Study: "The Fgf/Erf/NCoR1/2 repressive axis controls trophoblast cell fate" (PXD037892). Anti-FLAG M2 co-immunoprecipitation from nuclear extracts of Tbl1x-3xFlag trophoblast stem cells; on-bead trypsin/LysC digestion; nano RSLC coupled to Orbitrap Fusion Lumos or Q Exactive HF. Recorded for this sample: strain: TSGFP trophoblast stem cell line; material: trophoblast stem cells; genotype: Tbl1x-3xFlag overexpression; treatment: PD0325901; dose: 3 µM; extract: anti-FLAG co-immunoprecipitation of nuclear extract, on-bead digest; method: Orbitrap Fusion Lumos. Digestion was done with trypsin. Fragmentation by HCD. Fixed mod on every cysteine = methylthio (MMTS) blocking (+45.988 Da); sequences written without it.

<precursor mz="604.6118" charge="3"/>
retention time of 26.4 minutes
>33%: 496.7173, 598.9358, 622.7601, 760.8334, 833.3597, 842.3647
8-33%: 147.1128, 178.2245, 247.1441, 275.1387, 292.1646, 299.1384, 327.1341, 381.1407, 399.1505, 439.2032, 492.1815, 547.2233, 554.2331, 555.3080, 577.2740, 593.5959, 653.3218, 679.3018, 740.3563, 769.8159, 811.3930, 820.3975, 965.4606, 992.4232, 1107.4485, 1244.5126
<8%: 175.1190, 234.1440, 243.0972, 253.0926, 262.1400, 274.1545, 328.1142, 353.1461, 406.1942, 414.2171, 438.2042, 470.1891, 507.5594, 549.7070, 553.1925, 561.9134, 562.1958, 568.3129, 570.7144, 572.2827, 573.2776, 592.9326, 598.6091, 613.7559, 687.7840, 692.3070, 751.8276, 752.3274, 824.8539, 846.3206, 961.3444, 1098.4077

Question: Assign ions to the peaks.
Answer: y1 (147.1128), internal-HD (253.0926), y2 (262.1400), b2-H2O (274.1545), b2-NH3 (275.1387), b2 (292.1646), internal-YY-CO (299.1384), internal-YY (327.1341), y4 (406.1942), b3-NH3 (438.2042), y8^2 (439.2032), y9^2 (496.7173), y13^3 (507.5594), y10^2 (554.2331), y14^3 (561.9134), b4 (568.3129), internal-YYLH (577.2740), precursor-H2O^3 (598.6091), precursor-NH3^3 (598.9358), y11-H2O^2 (613.7559), y11^2 (622.7601), y12^2 (679.3018), y13-H2O^2 (751.8276), y13-NH3^2 (752.3274), y13^2 (760.8334), b6 (820.3975), b14-NH3^2 (824.8539), b14^2 (833.3597), y14^2 (842.3647), y9 (992.4232), y10 (1107.4485), y11 (1244.5126)

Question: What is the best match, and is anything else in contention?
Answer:
  KYYLHDDREGEGSDK | secure, 99%